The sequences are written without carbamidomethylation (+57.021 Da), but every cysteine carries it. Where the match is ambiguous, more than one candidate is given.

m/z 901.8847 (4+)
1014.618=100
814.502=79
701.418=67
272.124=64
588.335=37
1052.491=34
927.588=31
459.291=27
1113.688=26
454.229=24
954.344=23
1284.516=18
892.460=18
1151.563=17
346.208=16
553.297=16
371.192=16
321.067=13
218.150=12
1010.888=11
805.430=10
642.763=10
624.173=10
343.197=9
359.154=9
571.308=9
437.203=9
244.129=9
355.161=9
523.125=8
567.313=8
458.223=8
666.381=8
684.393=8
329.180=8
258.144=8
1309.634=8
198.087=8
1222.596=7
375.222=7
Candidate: CCSDTPPEDCERDVADLFQSAVCSSETLVEK
Confidence: 0.90
PTMs: only the fixed ones
Molecular formula: C145H230N40O59S4
Precursor mass error: -0.4 ppm
Share of listed intensity explained: 21%
Measured neutral mass: 3603.510 Da
Assigned peaks:
375.22: y3 +VEK
805.43: y7
892.46: y8 +S
1052.49: y9 +C
1151.56: y10 +V
1222.60: y11 +A
1309.63: y12 +S
321.07: b2 +CC
523.13: b4 +SD
624.17: b5 +T
954.34: b16++
1010.89: b17++ +L
258.14: y2-H2O

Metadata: Sample species: Salmo salar. Recorded for this sample: material: blood plasma. Digested with trypsin. MS instrument: Q Exactive.